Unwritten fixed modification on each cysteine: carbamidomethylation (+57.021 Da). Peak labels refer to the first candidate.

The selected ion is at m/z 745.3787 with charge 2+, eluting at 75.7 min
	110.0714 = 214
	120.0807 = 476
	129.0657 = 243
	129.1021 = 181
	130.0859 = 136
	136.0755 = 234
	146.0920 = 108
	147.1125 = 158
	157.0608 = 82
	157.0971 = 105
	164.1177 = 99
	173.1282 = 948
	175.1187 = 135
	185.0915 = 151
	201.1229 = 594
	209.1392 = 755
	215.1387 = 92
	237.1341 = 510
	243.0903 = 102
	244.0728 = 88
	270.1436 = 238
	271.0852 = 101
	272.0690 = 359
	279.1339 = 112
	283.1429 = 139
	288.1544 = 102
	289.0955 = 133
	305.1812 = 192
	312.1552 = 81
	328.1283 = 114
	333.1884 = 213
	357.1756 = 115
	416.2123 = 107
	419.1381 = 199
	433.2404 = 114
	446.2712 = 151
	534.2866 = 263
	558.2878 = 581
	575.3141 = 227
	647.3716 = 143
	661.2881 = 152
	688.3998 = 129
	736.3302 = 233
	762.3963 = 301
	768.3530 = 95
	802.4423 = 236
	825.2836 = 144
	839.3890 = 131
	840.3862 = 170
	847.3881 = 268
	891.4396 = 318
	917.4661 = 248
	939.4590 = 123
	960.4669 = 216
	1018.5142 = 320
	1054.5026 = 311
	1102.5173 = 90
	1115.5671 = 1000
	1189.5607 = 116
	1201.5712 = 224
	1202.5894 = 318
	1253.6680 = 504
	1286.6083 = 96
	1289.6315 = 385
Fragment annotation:
173.1282: a2
175.1187: y1
201.1229: b2
270.1436: b3-H2O
288.1544: b3
333.1884: y3
357.1756: b4-H2O
446.2712: y4
558.2878: y10 2+
575.3141: y5
688.3998: y6
802.4423: y7
917.4661: y8
1018.5142: y9
1115.5671: y10
1202.5894: y11
1289.6315: y12
Assignment: SLSSPTDNLELSAR 0.99
Modifications: none | Calculated mass: 1488.7420 Da | Precursor error: +0.6 ppm | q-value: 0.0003 | Species: Mus musculus | Residues the ladder does not order: S1-L2, S12-A13
Probably mixed in: QCFYEDITQGTK (2+), giving y1 147.1125, b2 289.0955, y3 305.1812, y4 433.2404, y5 534.2866, y6 647.3716, y7 762.3963, y8 891.4396, y9 1054.5026, y10 1201.5712

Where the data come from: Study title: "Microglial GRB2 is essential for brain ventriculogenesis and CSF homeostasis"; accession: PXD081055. Organism: Mus musculus. Sample details: material: whole brain; genotype: microglia-specific Grb2 knockout (Cx3cr1-Cre Grb2 fl/fl); health: hydrocephalus. The proteins were cleaved with trypsin. Peptides were fragmented with HCD and the spectra were recorded on Q Exactive Plus.